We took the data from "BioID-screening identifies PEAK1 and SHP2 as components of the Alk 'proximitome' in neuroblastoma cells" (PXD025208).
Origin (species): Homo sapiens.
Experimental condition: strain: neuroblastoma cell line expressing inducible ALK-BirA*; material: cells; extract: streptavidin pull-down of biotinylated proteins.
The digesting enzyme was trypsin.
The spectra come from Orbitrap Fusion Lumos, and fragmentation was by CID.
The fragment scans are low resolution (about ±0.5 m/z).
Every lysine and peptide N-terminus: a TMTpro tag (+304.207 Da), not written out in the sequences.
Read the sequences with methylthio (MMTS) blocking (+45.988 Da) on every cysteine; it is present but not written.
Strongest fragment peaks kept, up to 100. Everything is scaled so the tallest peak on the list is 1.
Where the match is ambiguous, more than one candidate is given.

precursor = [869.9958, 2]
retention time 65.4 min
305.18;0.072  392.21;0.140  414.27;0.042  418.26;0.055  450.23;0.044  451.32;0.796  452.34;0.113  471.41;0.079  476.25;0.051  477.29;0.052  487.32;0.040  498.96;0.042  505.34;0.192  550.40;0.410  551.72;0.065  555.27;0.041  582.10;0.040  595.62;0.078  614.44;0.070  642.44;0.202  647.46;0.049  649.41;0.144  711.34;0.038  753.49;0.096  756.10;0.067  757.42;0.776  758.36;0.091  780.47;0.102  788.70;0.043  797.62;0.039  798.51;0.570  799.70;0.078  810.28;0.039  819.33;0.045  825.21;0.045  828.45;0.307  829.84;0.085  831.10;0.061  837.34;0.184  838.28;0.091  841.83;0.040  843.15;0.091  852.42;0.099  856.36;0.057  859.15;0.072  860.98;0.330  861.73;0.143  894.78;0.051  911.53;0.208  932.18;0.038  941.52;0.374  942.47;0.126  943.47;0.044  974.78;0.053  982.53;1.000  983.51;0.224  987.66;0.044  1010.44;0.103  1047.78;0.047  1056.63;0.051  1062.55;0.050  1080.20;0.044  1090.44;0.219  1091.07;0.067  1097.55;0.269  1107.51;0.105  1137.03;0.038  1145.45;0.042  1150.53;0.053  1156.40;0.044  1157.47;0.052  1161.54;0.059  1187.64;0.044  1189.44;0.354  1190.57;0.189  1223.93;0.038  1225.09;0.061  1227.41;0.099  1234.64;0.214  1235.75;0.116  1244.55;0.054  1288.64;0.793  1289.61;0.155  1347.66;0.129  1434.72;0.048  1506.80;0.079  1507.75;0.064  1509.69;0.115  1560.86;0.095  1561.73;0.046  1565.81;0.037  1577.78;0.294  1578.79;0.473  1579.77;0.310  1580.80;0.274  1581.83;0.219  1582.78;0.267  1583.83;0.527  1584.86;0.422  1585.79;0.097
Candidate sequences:
1. SLHDALCVVK, 0.99
Modified residues: only the fixed ones
Molecular formula: C64[13C]14H133N15[15N]4O20S2
Intensity explained: 54%
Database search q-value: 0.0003
Protein match: T-complex protein 1 subunit alpha (TCP1, P17987)
Position in protein: 391-400
Organism: Homo sapiens
Neutral mass: 1737.977 Da
Residues whose order the peaks leave open: none
Annotation: {"b1": 392.21, "y1": 451.32, "y1 isotope": 452.34, "a2": 477.29, "b2-H2O": 487.32, "b2": 505.34, "y2": 550.40, "a3": 614.44, "b3": 642.44, "y3": 649.41, "b4": 757.42, "b4 isotope": 758.36, "y4-H2O": 780.47, "y4": 798.51, "y4 isotope": 799.70, "b5": 828.45, "precursor-H2O^2": 860.98, "y5": 911.53, "b6": 941.52, "b6 isotope": 942.47, "y6": 982.53, "y6 isotope": 983.51, "a7": 1062.55, "b7": 1090.44, "y7": 1097.55, "y8": 1234.64, "y8 isotope": 1235.75, "b9": 1288.64, "b9 isotope": 1289.61, "y9": 1347.66}